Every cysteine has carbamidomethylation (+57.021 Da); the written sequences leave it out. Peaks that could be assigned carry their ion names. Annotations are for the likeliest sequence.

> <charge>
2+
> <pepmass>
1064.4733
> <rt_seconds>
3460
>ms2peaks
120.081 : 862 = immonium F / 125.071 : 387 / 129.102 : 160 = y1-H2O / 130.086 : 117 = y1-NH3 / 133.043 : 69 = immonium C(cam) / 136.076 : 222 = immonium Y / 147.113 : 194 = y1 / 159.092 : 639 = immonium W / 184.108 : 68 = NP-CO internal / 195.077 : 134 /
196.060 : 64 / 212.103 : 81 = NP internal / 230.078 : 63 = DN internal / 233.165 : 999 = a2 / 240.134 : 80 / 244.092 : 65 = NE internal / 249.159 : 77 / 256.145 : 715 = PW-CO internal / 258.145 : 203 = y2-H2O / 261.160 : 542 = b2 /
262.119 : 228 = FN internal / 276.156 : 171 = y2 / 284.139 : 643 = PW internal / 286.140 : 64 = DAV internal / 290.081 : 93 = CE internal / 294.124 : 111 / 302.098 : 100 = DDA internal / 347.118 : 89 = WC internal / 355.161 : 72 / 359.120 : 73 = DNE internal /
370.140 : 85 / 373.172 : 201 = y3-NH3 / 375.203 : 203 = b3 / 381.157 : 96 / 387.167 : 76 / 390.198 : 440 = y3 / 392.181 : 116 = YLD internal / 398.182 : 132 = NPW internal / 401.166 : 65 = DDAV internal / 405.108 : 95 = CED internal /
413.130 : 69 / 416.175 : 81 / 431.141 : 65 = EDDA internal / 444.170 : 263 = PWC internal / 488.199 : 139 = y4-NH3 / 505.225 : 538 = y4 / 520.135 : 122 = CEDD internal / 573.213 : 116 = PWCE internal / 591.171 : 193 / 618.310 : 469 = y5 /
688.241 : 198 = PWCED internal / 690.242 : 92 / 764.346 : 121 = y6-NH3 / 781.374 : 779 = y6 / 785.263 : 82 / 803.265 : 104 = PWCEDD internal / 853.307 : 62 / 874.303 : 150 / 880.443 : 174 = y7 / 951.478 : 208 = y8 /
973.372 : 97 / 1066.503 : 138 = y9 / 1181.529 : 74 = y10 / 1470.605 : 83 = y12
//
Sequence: LFNPWCEDDAVYLDNEK
Reliability: 99%
Error: +3.1 ppm; Explained intensity: 85%; Bond coverage: 13 of 16; From protein: Coagulation factor XIII A chain (F13A1, P00488); Observed mass: 2126.932 Da; Residues whose order the peaks leave open: L1-F2, P4-W5, C6-E7

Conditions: The biological source of the sample is Homo sapiens. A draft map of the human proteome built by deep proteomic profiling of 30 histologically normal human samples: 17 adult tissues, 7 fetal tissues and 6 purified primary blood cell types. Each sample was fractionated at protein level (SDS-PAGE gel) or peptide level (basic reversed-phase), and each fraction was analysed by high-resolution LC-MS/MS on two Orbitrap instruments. Recorded for this sample: clinical group: histologically normal; time: adult; material: monocytes; extract: basic reversed-phase peptide fractionation; method: basic reversed-phase fractionation, LTQ Orbitrap Velos; fraction: 13. Fragmented by HCD.